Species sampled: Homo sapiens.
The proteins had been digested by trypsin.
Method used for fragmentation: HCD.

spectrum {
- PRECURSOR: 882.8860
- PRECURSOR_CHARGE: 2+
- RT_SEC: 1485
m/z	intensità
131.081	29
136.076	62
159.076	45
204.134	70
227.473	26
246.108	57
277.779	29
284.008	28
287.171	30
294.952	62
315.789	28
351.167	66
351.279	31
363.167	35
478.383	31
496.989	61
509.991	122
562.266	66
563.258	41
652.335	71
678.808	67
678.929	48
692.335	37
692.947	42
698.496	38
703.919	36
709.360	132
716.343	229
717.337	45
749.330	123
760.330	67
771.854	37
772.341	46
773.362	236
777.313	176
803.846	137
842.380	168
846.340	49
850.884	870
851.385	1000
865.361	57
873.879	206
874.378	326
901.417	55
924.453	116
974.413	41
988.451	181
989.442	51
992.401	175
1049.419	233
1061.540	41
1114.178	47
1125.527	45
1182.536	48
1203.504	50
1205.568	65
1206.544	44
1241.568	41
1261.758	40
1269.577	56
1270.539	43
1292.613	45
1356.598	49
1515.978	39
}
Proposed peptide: SASYSSGHSQGPGPNM(+15.99)GK (99%)
Calculated mass: 1763.7533 Da
Protein: Apelin receptor (APLNR, P35414)
Protein positions: 343-360
Taxon: Homo sapiens
Interpreted peaks: {"a2": 131.08, "immonium Y": 136.08, "b2": 159.08, "y2": 204.13, "b3": 246.11, "y3-CH4SO": 287.17, "y3": 351.17, "y5": 562.27, "y11 2+": 563.26, "y14 2+": 678.81, "y8-CH4SO": 709.36, "y7": 716.34, "y15 2+": 760.33, "y16-CH4SO 2+": 771.85, "y8": 773.36, "b8": 777.31, "y16 2+": 803.85, "b9-H2O": 846.34, "prec-CH4SO 2+": 850.88, "prec-CH4SO 2+ iso1": 851.39, "prec-H2O 2+": 873.88, "prec-NH3 2+": 874.38, "y9": 901.42, "y10-CH4SO": 924.45, "b10-H2O": 974.41, "y10": 988.45, "b10": 992.40, "b11": 1049.42, "y11": 1125.53, "y12": 1182.54, "b13": 1203.50, "y13-CH4SO": 1205.57, "y13": 1269.58, "y14": 1356.60}